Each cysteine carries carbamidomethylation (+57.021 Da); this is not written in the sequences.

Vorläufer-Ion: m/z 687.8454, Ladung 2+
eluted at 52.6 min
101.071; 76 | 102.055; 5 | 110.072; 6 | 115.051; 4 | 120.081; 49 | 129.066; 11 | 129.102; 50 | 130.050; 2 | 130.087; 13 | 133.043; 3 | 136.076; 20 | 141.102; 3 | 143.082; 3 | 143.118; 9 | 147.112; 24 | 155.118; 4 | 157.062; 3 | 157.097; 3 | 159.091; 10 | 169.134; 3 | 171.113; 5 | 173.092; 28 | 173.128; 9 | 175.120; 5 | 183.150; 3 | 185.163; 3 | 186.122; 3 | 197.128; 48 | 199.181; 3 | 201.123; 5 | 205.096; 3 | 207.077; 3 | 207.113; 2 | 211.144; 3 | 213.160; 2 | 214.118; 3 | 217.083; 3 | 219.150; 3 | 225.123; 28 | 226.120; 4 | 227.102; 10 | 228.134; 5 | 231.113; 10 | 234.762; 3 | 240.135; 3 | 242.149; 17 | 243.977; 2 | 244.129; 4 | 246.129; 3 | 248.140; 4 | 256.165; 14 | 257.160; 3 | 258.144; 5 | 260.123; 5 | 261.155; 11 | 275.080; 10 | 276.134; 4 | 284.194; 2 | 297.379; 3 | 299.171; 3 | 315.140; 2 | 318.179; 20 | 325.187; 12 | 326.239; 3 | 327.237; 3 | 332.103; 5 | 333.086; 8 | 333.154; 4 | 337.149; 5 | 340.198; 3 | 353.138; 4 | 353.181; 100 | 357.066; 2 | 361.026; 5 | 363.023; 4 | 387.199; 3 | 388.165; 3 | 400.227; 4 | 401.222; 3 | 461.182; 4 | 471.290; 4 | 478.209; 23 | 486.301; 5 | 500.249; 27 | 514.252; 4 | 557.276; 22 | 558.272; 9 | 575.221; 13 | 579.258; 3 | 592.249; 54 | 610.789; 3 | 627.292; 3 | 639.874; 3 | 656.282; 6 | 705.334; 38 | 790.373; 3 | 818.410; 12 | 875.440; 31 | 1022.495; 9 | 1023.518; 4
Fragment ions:
| m/z | ion |
|---|---|
| 147.112 | y1 +K |
| 261.155 | y2 +N |
| 318.179 | y3 +G |
| 478.209 | y4 +C |
| 592.249 | y5 +N |
| 705.334 | y6 +I |
| 818.410 | y7 +L |
| 875.440 | y8 +G |
| 225.123 | b2 +[Gln->pyro-Glu]-QI |
| 353.181 | b3 +Q |
| 500.249 | b4 +F |
| 557.276 | b5 +G |
| 129.102 | y1-H2O |
| 130.087 | y1-NH3 |
| 244.129 | y2-NH3 |
| 461.182 | y4-NH3 |
| 575.221 | y5-NH3 |
| 207.113 | b2-H2O |
| 197.128 | a2 |
| 325.187 | a3 |
| 143.118 | internal GL-CO |
| 171.113 | internal GL |
| 205.096 | internal FG |
| 228.134 | internal IN |
| 242.149 | internal IQ |
| 248.140 | internal QF-CO |
| 275.080 | internal NC |
| 276.134 | internal QF |
| 284.194 | internal GLI |
| 332.103 | internal NCG |
| 333.154 | internal QFG |
| 388.165 | internal INC |
| 101.071 | imm(Q) |
| 120.081 | imm(F) |
| 133.043 | imm(C(cam)) |
Assignment: [Gln->pyro-Glu]-QIQFGLINCGNK
ID confidence: 99%
Formula: C60H95N17O18S
Bonds covered: 10 of 11
Protein: Fascin (FSCN1, Q16658)
Residues: 11-22

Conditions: The material is from Homo sapiens. Fragmented by HCD.